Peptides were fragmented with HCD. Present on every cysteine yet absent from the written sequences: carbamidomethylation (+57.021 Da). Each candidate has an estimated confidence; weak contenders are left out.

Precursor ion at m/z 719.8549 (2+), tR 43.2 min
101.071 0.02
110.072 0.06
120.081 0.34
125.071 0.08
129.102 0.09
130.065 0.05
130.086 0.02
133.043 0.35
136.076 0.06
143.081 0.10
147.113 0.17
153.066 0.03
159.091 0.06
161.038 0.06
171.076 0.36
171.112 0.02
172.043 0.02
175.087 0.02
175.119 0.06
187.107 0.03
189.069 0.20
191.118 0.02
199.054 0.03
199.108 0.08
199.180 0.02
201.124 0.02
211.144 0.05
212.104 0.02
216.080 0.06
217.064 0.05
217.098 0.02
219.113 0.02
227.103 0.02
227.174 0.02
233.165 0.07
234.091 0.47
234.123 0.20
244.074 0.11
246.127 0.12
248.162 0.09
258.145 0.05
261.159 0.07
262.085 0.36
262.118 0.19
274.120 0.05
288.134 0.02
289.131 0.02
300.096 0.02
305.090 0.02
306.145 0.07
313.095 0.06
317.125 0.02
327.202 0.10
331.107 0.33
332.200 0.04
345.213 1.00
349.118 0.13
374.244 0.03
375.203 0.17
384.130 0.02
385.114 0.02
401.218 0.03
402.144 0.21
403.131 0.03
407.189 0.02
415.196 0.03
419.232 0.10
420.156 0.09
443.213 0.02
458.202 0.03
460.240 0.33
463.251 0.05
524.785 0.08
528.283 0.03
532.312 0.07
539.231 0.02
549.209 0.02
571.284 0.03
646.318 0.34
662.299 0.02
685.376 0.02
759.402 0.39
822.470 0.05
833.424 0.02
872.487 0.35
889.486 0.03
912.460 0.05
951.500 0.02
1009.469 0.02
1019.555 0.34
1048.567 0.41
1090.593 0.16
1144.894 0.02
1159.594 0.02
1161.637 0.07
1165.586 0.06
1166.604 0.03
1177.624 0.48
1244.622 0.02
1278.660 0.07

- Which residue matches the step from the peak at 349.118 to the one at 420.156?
  The residue matching the gap of 71.038 is alanine (A), residue mass 71.037.

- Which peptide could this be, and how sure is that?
  CTSAFLLWDPTK
Confidence in the match: very high

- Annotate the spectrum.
  immonium F (120.08), y1-H2O (129.10), y1-NH3 (130.09), a1 (133.04), y1 (147.11), immonium W (159.09), internal-PT-CO (171.11), internal-AF-CO (191.12), internal-PT (199.11), internal-LL-CO (199.18), internal-AF (219.11), internal-LL (227.17), internal-FL-CO (233.17), a2 (234.09), b2-H2O (244.07), y2 (248.16), internal-FL (261.16), b2 (262.09), internal-SAF-H2O (288.13), internal-SAF (306.15), y3-H2O (327.20), b3-H2O (331.11), y3 (345.21), b3 (349.12), internal-FLL (374.24), b4-H2O (402.14), internal-TSAF (407.19), internal-LWD (415.20), internal-SAFL (419.23), b4 (420.16), y4-NH3 (443.21), y4 (460.24), internal-LLWD (528.28), b5-H2O (549.21), y5 (646.32), b6-H2O (662.30), y6 (759.40), y7 (872.49), y8 (1019.56), y9 (1090.59), y10 (1177.62)

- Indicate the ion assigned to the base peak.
  At m/z 345.213: y3, corresponding to the last 3 residues (PTK), charge 1+.